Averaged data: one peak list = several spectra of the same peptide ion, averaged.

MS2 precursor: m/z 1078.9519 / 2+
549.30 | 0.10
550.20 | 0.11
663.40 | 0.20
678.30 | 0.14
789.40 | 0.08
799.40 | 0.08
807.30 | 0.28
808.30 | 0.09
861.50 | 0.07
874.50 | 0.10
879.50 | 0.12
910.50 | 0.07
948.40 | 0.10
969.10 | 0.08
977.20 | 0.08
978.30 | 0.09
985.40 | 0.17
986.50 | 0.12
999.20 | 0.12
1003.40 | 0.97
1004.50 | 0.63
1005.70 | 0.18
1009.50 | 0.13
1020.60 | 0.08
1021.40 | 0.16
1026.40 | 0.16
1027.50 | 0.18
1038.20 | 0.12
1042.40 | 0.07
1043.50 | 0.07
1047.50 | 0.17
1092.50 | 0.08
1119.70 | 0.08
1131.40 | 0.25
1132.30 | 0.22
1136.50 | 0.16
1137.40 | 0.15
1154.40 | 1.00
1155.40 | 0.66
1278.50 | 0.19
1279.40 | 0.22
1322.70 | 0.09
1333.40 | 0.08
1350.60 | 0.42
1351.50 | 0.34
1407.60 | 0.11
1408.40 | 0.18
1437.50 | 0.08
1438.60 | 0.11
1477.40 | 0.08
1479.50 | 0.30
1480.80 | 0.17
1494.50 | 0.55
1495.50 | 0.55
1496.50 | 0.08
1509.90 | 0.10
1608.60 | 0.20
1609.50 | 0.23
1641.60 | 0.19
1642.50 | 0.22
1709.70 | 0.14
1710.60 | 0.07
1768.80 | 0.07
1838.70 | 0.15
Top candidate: LDTWFSEM[+15.9949]QPVEETQDGE (99%)
Mods: oxidation on M8; Calculated mass: 2155.8892 Da; Cleavages seen: 10 of 17; Protein match: Probable GTP-binding protein EngB (engB, P0A6P7); Protein positions: 193-210; Organism: Escherichia coli
Fragment matches: 549.30 [y5], 663.40 [b5], 678.30 [y6], 807.30 [y7], 808.30 [y7+i], 861.50 [b7-H2O], 985.40 [y9-H2O], 986.50 [y9-H2O+i], 1003.40 [y9], 1004.50 [y9+i], 1026.40 [b8], 1131.40 [y10], 1132.30 [y10+i], 1136.50 [b9-H2O], 1154.40 [b9], 1155.40 [b9+i], 1278.50 [y11], 1350.60 [b11], 1351.50 [b11+i], 1407.60 [y12], 1477.40 [y13-NH3], 1479.50 [b12], 1494.50 [y13], 1495.50 [y13+i], 1608.60 [b13], 1609.50 [b13+i], 1641.60 [y14], 1642.50 [y14+i], 1709.70 [b14], 1710.60 [b14+i]

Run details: This one is from Escherichia coli. Dissociation method: CID. The fragment scans are low resolution (about ±0.5 m/z).